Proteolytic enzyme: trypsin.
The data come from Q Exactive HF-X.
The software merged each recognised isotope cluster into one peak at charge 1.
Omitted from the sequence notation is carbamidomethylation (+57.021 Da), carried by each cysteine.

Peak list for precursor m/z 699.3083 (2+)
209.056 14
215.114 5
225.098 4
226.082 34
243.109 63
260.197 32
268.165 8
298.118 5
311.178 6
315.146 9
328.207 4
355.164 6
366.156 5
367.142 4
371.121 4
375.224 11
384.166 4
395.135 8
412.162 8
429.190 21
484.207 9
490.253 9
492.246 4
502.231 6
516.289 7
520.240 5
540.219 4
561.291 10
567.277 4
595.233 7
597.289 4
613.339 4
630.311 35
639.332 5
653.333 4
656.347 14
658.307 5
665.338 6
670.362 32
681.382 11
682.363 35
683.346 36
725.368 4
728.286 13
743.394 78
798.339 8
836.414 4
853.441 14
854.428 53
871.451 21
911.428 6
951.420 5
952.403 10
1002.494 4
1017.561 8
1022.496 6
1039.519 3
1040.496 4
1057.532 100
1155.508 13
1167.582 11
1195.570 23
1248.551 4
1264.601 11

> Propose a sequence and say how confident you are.
NQWQLS[Phospho]ADDLK, 99%

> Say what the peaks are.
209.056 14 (n/a)
215.114 5 (a2)
225.098 4 (b2-18)
226.082 34 (b2-17)
243.109 63 (b2)
260.197 32 (y2)
268.165 8 (n/a)
298.118 5 (n/a)
311.178 6 (n/a)
315.146 9 (int QW)
328.207 4 (n/a)
355.164 6 (n/a)
366.156 5 (n/a)
367.142 4 (n/a)
371.121 4 (n/a)
375.224 11 (y3)
384.166 4 (n/a)
395.135 8 (n/a)
412.162 8 (b3-17)
429.190 21 (b3)
484.207 9 (n/a)
490.253 9 (y4)
492.246 4 (n/a)
502.231 6 (n/a)
516.289 7 (n/a)
520.240 5 (n/a)
540.219 4 (b4-17)
561.291 10 (y5)
567.277 4 (n/a)
595.233 7 (n/a)
597.289 4 (n/a)
613.339 4 (n/a)
630.311 35 (y6-98)
639.332 5 (n/a)
653.333 4 (n/a)
656.347 14 (n/a)
658.307 5 (n/a)
665.338 6 (n/a)
670.362 32 (n/a)
681.382 11 (n/a)
682.363 35 (n/a)
683.346 36 (n/a)
725.368 4 (n/a)
728.286 13 (y6)
743.394 78 (y7-98)
798.339 8 (n/a)
836.414 4 (n/a)
853.441 14 (n/a)
854.428 53 (n/a)
871.451 21 (y8-98)
911.428 6 (n/a)
951.420 5 (y8-18)
952.403 10 (y8-17)
1002.494 4 (n/a)
1017.561 8 (n/a)
1022.496 6 (n/a)
1039.519 3 (n/a)
1040.496 4 (n/a)
1057.532 100 (y9-98)
1155.508 13 (y9)
1167.582 11 (n/a)
1195.570 23 (n/a)
1248.551 4 (n/a)
1264.601 11 (n/a)